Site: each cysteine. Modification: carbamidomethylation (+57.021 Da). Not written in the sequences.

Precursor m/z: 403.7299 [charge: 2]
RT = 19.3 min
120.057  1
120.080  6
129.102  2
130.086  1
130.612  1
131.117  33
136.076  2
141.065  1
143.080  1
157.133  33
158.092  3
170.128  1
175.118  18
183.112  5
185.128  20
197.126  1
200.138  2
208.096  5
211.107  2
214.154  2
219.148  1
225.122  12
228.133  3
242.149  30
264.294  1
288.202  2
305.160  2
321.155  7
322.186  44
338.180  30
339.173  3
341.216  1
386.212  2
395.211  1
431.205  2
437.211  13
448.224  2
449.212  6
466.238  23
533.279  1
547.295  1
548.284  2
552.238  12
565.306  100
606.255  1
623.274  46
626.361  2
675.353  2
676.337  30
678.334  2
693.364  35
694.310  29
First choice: IAGVQYR
P(correct): 99%
Elemental formula: C36H59N11O10; Monoisotopic mass: 805.4446 Da; Precursor mass error: +0.8 ppm; Intensity explained: 59%; Backbone bonds with an ion: 6 of 6; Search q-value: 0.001; Stretches of unproven order: none
Annotation: 565.306: y4; 693.364: y6; 157.133: a2; 676.337: y6-NH3; 338.180: y2; 242.149: b3; 466.238: y3; 185.128: b2; 175.118: y1; 321.155: y2-NH3; 449.212: y3-NH3; 228.133: VQ internal; 158.092: y1-NH3; 548.284: y4-NH3; 214.154: a3; 200.138: VQ-CO internal; 136.076: immonium Y; 547.295: y4-H2O; 395.211: precursor-NH3++; 341.216: b4

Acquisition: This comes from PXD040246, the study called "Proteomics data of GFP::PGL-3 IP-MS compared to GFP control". The sample was obtained from Caenorhabditis elegans. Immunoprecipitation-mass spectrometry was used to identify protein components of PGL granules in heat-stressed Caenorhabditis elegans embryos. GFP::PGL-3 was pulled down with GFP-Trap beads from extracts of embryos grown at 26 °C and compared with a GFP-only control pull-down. Conditions of this sample: material: embryos; treatment: heat stress (26 °C); extract: GFP-Trap immunoprecipitation. enzyme=trypsin. Acquisition details: instrument Orbitrap Exploris 480, fragmentation HCD.